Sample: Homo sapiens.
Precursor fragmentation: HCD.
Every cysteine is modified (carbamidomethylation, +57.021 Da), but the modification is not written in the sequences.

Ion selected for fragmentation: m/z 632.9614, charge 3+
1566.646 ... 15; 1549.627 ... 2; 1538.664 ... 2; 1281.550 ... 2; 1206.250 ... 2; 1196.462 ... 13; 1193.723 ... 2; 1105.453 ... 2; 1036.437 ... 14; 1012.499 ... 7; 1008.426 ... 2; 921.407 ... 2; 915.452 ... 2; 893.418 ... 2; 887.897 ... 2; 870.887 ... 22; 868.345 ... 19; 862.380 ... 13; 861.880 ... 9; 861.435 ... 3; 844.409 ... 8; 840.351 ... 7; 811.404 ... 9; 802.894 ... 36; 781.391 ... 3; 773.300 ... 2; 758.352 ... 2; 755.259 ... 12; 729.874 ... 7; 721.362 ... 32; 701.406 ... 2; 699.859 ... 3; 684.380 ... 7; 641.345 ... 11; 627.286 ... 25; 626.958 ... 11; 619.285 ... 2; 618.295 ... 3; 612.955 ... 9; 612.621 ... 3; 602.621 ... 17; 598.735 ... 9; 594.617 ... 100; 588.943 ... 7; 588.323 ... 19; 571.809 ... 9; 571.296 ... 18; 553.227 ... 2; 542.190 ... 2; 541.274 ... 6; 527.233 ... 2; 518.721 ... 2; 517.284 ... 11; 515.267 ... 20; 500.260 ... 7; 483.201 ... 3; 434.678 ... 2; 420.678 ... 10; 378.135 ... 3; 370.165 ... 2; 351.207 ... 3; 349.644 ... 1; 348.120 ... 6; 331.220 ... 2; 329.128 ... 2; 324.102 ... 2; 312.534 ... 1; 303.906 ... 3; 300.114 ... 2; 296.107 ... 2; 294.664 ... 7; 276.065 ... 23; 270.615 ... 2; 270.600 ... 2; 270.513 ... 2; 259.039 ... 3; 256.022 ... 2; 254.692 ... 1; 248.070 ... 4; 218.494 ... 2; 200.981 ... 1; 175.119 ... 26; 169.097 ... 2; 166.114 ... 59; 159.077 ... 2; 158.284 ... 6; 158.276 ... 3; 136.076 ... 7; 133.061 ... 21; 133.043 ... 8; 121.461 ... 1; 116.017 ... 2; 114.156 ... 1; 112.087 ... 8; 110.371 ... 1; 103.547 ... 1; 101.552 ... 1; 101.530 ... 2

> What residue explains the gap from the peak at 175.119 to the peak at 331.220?
Measured gap 156.101 versus residue mass 156.101: a match to arginine (R).

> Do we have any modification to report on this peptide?
No reportable modification.

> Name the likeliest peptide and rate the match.
DCYCRIPACIAGERR - confident

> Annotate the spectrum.
mz,ion
175.119,y1+ +R
331.220,y2+ +R
166.114,y2++
517.284,y4+ +GE
588.323,y5+ +A
294.664,y5++
701.406,y6+ +I
351.207,y6++
861.435,y7+ +C
515.267,y9++ +PA
571.809,y10++ +I
729.874,y12++ +CR
811.404,y13++ +Y
541.274,y13+++
594.617,y14+++ +C
276.065,b2+ +DC
755.259,b5+ +YCR
378.135,b5++
868.345,b6+ +I
434.678,b6++
483.201,b7++ +P
1036.437,b8+ +A
518.721,b8++
1196.462,b9+ +C
598.735,b9++
1566.646,b13+
861.880,b14++ +R
500.260,y4-NH3+
571.296,y5-NH3+
684.380,y6-NH3+
844.409,y7-NH3+
915.452,y8-NH3+
1012.499,y9-NH3+
641.345,y11-NH3++
721.362,y12-NH3++
802.894,y13-NH3++
1549.627,b13-NH3+
248.070,a2+
840.351,a6+
1538.664,a13+
626.958,parent-H2O+++
627.286,parent-NH3+++
169.097,PA internal
296.107,CY-CO internal
324.102,CY internal
329.128,PAC internal
112.087,immonium R-NH3
133.043,immonium C(cam)
136.076,immonium Y
862.380,b14++ iso1